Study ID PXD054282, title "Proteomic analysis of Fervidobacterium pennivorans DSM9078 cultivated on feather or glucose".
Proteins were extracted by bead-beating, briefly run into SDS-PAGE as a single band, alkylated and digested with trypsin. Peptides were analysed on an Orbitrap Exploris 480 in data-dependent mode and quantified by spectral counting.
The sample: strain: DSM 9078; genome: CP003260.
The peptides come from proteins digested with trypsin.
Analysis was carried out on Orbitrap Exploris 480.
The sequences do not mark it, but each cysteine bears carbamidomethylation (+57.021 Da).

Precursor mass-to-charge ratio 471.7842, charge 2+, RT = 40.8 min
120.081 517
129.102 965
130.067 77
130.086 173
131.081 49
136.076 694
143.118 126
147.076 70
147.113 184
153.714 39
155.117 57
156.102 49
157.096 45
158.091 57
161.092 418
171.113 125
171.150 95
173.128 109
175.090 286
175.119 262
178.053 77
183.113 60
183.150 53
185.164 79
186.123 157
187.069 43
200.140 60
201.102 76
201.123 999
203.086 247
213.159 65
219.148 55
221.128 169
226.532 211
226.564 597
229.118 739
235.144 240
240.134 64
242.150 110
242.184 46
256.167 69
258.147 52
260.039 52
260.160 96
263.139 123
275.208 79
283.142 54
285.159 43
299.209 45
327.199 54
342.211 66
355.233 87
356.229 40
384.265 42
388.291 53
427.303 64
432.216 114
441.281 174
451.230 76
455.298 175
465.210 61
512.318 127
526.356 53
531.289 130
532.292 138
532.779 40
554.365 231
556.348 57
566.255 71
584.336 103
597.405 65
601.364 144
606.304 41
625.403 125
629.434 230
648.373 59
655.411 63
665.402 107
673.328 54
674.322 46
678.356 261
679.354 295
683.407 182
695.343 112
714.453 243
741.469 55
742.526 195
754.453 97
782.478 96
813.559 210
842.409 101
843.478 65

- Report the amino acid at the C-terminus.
  Alanine (A).

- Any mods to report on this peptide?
  Negative.

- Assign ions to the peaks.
  * 161.092 = y(2)
* 260.160 = y(3)
* 601.364 = y(7)
* 714.453 = y(8)
* 843.478 = y(9)
* 229.118 = b(2)
* 584.336 = b(6)
* 683.407 = b(7)
* 342.211 = b(7)(2+)
* 782.478 = b(8)
* 242.150 = y(3)-H2O
* 665.402 = b(7)-H2O
* 201.123 = a(2)
* 556.348 = a(6)
* 655.411 = a(7)
* 256.167 = int. GVV
* 299.209 = int. IGK
* 356.229 = int. IGKG

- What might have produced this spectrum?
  {"VEIGKGVVAA": 0.90, "VELVNQIK": 0.05}

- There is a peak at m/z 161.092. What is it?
  It is y(2) at m/z 161.092: the last 2 residues (AA), charge 1+.

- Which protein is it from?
  Serine-pyruvate aminotransferase/archaeal aspartate aminotransferase (Ferpe_0342, H9UAE0), residues 361 to 370.